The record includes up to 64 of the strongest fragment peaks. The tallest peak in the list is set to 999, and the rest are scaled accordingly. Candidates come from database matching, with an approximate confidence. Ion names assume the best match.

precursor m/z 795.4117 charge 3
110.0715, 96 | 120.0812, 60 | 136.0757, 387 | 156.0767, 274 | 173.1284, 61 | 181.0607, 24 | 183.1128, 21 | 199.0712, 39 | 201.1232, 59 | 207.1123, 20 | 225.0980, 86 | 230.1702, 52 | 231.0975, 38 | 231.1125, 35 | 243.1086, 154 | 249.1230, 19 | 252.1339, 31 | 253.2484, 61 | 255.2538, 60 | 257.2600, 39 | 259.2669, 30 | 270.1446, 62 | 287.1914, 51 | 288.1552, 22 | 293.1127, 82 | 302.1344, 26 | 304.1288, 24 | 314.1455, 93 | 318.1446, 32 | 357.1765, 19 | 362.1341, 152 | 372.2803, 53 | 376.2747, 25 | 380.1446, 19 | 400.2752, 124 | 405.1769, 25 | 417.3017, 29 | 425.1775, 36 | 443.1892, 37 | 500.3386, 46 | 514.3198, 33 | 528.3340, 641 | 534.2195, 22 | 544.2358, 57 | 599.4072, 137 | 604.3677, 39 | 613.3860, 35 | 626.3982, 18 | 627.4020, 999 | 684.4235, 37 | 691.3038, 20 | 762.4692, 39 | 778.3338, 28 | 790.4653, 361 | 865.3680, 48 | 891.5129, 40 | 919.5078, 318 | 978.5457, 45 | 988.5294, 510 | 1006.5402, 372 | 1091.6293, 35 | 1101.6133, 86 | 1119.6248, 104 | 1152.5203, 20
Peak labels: 156.0767 is y1 +H, 243.1086 is y2 +S, 314.1455 is y3 +A, 443.1892 is y4 +E, 544.2358 is y5 +T, 691.3038 is y6 +F, 778.3338 is y7 +S, 865.3680 is y8 +S, 1152.5203 is y11 +SSL, 287.1914 is b1 +[+229.1629]-G, 400.2752 is b2 +I, 528.3340 is b3 +Q, 627.4020 is b4 +V, 790.4653 is b5 +Y, 919.5078 is b6 +E, 1006.5402 is b7 +S, 1119.6248 is b8 +L, 225.0980 is y2-H2O, 425.1775 is y4-H2O, 988.5294 is b7-H2O, 1101.6133 is b8-H2O, 372.2803 is a2, 500.3386 is a3, 599.4072 is a4, 762.4692 is a5, 891.5129 is a6, 978.5457 is a7, 1091.6293 is a8, 173.1284 is int(SL-CO), 183.1128 is int(SL-H2O), 201.1232 is int(SL), 231.0975 is int(TE), 231.1125 is int(FT-H2O), 249.1230 is int(FT), 270.1446 is int(ISS-H2O), 288.1552 is int(ISS), 293.1127 is int(YE), 302.1344 is int(TEA), 362.1341 is int(YES-H2O), 380.1446 is int(YES), 110.0715 is immonium H, 120.0812 is immonium F, 136.0757 is immonium Y, 230.1702 is intact tag
Candidate: [+229.1629]-GIQVYESLISSLSSFTEASH (99%)
Formula: C103[13C]4H167N24[15N]O36 | Calculated mass: 2383.2110 Da | Error: +0.9 ppm | Explained intensity: 90% | Bond coverage: 17 of 19 | Protein's organism: Pisum sativum | Order not shown by the fragments: S10-L12

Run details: Sample source (organism): Lathyrus oleraceus subsp. oleraceus. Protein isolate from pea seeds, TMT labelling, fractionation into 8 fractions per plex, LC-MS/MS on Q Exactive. Peptides were generated by digestion with trypsin. Data acquired on Q Exactive.